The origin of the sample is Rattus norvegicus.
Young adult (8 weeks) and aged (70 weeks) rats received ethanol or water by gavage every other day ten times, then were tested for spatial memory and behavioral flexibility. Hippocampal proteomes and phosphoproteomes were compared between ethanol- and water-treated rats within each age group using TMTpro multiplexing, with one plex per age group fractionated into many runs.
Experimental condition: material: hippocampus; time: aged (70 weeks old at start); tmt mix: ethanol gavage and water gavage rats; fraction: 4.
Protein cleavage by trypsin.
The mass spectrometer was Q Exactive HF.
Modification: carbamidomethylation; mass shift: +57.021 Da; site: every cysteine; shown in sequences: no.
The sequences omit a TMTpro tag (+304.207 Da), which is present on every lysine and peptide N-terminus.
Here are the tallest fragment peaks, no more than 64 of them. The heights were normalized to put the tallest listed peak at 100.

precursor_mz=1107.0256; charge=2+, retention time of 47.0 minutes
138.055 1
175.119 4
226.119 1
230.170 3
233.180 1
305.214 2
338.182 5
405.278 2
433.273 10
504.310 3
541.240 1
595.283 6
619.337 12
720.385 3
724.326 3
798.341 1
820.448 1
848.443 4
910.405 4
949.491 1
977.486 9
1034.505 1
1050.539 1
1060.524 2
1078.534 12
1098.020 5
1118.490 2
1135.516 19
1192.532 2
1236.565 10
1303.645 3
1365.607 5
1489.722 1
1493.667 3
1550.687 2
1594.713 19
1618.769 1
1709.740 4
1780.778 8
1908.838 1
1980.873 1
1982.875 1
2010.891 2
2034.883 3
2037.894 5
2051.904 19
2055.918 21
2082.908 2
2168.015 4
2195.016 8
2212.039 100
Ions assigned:
175.119  y1 +R
338.182  y2 +Y
595.283  y4 +QE
724.326  y5 +E
910.405  y6 +W
1135.516  y8 +PQ
1236.565  y9 +T
1365.607  y10 +E
1493.667  y11 +Q
1594.713  y12 +T
1709.740  y13 +D
1780.778  y14 +A
433.273  b1 +Q
504.310  b2 +A
619.337  b3 +D
720.385  b4 +T
848.443  b5 +Q
977.486  b6 +E
1078.534  b7 +T
1303.645  b9 +PQ
1489.722  b10 +W
1618.769  b11 +E
1118.490  y8-NH3
1060.524  b7-H2O
405.278  a1
820.448  a5
949.491  a6
1050.539  a7
1098.020  prec-H2O++
226.119  int PQ
541.240  int PQWE
798.341  int PQWEQE
305.214  tag ion
Proposed peptides:
1. QADTQETPQWEQEYR, 99%
Modifications: only the fixed ones
Theoretical neutral mass: 2212.0357 Da
Matched intensity: 49%
Observed mass: 2212.037 Da